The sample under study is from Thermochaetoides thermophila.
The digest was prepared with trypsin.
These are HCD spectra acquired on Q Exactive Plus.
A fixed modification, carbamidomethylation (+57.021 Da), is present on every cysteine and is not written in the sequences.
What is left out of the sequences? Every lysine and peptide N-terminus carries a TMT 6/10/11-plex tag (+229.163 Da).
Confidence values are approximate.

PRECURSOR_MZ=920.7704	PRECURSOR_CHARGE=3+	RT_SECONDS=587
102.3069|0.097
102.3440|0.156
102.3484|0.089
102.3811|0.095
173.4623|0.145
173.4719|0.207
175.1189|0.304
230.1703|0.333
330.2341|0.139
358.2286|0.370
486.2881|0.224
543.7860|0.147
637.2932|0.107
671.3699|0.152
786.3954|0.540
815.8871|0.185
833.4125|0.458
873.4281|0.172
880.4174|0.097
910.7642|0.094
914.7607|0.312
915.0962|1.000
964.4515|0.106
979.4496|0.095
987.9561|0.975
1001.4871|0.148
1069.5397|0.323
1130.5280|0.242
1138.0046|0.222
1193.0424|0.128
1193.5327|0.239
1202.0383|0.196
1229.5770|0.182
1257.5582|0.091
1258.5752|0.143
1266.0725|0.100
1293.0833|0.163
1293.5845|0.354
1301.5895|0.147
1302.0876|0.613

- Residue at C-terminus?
  R, arginine.

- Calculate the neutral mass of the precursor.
  Computed: 2759.289 Da. Method: (m/z − 1.00728) × 3.

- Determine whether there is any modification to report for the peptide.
  Modifications to report: none.

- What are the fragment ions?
  175.1189 → y1
637.2932 → y6
833.4125 → y8
543.7860 → y10++
815.8871 → y14++
880.4174 → y15++
987.9561 → y17++
1138.0046 → y20++
1202.0383 → y21++
358.2286 → b1
486.2881 → b2
671.3699 → b4
786.3954 → b5
873.4281 → b6
1001.4871 → b7
1130.5280 → b8
1258.5752 → b9
964.4515 → b14++
1193.0424 → b19++
1293.5845 → b21++
1069.5397 → y10-NH3
1229.5770 → y11-NH3
979.4496 → y17-NH3++
1193.5327 → y21-NH3++
330.2341 → a1
914.7607 → p-H2O+++
915.0962 → p-NH3+++
230.1703 → whole tag

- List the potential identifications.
  QQGQDSQEQQQCPRPVSSSSNR (99%)

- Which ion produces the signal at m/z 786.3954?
  m/z 786.3954, ion b5, the first 5 residues (QQGQD), charge 1+.

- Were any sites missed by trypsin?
  No, none.

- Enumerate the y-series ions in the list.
  y1, y6, y8, y10, y14, y15, y17, y20 and y21.